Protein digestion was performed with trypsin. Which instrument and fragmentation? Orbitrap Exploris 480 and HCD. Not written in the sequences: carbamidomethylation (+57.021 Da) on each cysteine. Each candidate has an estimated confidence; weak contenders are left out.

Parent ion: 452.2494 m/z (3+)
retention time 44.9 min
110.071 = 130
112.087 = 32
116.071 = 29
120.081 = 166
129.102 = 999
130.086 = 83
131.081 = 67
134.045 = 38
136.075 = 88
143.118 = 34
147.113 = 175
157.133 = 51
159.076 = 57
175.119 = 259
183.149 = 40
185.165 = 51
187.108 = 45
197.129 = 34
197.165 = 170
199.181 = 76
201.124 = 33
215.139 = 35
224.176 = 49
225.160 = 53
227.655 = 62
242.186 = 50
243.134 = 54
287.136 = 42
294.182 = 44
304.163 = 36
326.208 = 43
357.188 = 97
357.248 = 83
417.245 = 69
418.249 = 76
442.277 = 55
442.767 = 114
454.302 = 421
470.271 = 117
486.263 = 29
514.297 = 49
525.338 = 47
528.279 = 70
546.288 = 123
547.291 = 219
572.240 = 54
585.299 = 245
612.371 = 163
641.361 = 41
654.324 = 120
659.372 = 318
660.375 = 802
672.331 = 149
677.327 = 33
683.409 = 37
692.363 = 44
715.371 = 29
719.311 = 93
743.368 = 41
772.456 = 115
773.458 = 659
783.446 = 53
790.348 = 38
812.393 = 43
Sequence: REALDSASAPPIK
Match confidence: very strong, 99%
Also possible: none in contention
Molecular formula: C58H99N17O20
Mass error: +0.8 ppm
Intensity explained: 39%
Cleavages seen: 9 of 12
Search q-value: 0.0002
Observed mass: 1353.726 Da
Cleavage: one end was not made by the enzyme
Assignments: {"y1": 147.113, "y3": 357.248, "y4": 454.302, "y4(2+)": 227.655, "y5": 525.338, "y6": 612.371, "y7": 683.409, "b3": 357.188, "b4": 470.271, "b5": 585.299, "b6": 672.331, "b7": 743.368, "y1-H2O": 129.102, "y1-NH3": 130.086, "y2-H2O": 242.186, "b6-H2O": 654.324, "b8-H2O": 812.393, "a4": 442.277, "a7": 715.371, "imm. R-NH3": 112.087}